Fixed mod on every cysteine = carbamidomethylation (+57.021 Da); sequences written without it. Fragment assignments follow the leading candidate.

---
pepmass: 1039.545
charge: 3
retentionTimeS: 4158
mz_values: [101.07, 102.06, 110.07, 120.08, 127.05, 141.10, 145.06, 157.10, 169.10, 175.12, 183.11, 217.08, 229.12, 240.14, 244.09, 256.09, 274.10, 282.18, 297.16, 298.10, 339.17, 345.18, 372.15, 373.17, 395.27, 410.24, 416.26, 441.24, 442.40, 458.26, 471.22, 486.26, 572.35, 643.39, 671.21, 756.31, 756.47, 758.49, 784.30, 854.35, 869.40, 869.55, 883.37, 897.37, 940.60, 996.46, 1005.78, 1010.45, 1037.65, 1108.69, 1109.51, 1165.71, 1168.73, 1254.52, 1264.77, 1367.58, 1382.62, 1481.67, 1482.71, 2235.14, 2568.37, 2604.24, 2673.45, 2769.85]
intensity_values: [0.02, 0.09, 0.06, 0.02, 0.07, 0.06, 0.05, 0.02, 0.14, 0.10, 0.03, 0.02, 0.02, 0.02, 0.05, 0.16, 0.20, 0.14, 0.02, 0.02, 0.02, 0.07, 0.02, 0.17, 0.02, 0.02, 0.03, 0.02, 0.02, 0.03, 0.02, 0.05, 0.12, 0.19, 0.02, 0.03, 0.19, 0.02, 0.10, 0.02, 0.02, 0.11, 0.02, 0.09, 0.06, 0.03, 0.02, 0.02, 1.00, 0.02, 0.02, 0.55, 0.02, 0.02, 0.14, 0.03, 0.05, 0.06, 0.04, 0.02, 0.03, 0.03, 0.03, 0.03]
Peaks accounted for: y1 = 175.12 | y3 = 416.26 | y5 = 572.35 | y6 = 643.39 | y7 = 756.47 | y8 = 869.55 | y9 = 940.60 | y10 = 1037.65 | y11 = 1108.69 | y12 = 1165.71 | y13 = 1264.77 | b2 = 145.06 | b3 = 274.10 | b4 = 373.17 | b5 = 486.26 | b12 = 1382.62 | b13 = 1481.67 | b2-H2O = 127.05 | b3-H2O = 256.09 | b18-NH3²⁺ = 996.46 | a4 = 345.18 | a5 = 458.26 | AP-CO internal = 141.10 | VG internal = 157.10 | AP internal = 169.10 | SE internal = 217.08 | EV internal = 229.12 | APA internal = 240.14 | NE internal = 244.09 | PAI internal = 282.18 | GAPA internal = 297.16 | CH internal = 298.10 | QNE internal = 372.15 | PAII internal = 395.27 | VQNE internal = 471.22 | imm. Q = 101.07 | imm. E = 102.06 | imm. H = 110.07
Candidate: GSEVILDEECHIVQNEVGAPAIIAGVQLR (prob. 99%)
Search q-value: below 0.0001

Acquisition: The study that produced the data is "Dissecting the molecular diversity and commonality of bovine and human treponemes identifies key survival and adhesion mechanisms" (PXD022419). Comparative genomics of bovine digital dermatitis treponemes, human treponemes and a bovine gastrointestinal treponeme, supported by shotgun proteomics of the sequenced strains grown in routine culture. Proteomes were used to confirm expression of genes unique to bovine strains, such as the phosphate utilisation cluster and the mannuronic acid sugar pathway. Sample details: material: cell pellet. The proteins had been digested by trypsin. The measurements were made on Q Exactive.